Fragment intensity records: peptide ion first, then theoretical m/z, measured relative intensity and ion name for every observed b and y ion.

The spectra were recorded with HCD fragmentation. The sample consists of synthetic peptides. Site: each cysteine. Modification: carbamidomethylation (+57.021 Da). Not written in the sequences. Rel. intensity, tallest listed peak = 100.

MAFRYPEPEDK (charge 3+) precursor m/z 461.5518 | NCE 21
147.113 2 y1
203.085 10 b2
244.621 4 y4²⁺
262.140 6 y2
335.163 1 b5²⁺
357.669 3 y6²⁺
383.689 2 b6²⁺
448.210 6 b7²⁺
488.235 16 y4
517.251 3 y8²⁺
590.785 65 y9²⁺
626.304 100 y10²⁺
669.318 3 b5
714.330 2 y6
895.413 3 b7

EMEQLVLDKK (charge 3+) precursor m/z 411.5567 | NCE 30
138.108 4 y2²⁺
147.113 22 y1
252.163 15 y4²⁺
261.090 8 b2
275.208 77 y2
301.697 9 y5²⁺
358.239 10 y6²⁺
390.235 39 y3
422.269 1 y7²⁺
486.790 11 y8²⁺
503.319 100 y4
518.192 9 b4
552.310 6 y9²⁺
602.387 45 y5
631.276 4 b5
715.471 25 y6
843.530 2 y7

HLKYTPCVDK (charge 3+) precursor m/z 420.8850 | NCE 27
147.113 21 y1
251.150 28 b2
262.140 12 y2
271.658 5 b4²⁺
309.649 72 y5²⁺
322.182 22 b5²⁺
360.173 6 y6²⁺
361.208 14 y3
370.708 4 b6²⁺
379.245 5 b3
450.723 12 b7²⁺
500.258 7 b8²⁺
505.752 5 y8²⁺
521.239 29 y4
542.309 5 b4
557.771 23 b9²⁺
562.294 5 y9²⁺
618.292 100 y5
643.356 10 b5
719.339 7 y6
882.403 6 y7

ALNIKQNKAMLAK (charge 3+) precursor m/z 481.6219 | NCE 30
147.113 15 y1
185.128 23 b2
218.150 14 y2
331.234 5 y3
388.228 1 y7²⁺
452.258 4 y8²⁺
462.274 7 y4
491.296 1 b9²⁺
516.305 5 y9²⁺
533.312 12 y5
556.816 3 b10²⁺
572.847 6 y10²⁺
629.869 100 y11²⁺
661.407 2 y6
686.411 14 y12²⁺
775.449 6 y7
903.508 9 y8
1112.625 4 b10

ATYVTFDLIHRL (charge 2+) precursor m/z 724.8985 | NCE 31
132.102 10 y1
173.092 8 b2
288.203 13 y2
336.155 26 b3
425.262 27 y3
435.224 9 b4
457.266 5 y7²⁺
507.790 14 y8²⁺
536.271 4 b5
538.346 19 y4
557.324 8 y9²⁺
638.856 13 y10²⁺
651.430 22 y5
659.351 8 b11²⁺
689.380 6 y11²⁺
766.457 32 y6
913.525 41 y7
1014.573 100 y8
1113.641 30 y9
1276.705 10 y10

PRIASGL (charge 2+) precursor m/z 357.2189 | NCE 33
132.102 91 y1
189.123 46 y2
219.645 5 b4²⁺
254.161 59 b2
263.161 3 b5²⁺
276.155 5 y3
291.672 3 b6²⁺
367.245 14 b3
438.282 31 b4
525.314 29 b5
582.336 100 b6
616.378 12 y6

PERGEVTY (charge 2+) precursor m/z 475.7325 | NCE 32
182.081 83 y1
227.103 4 b2
283.129 34 y2
285.138 23 b5²⁺
334.672 18 b6²⁺
362.685 5 y6²⁺
385.196 7 b7²⁺
569.268 100 b5
668.336 81 b6
769.384 24 b7
853.405 13 y7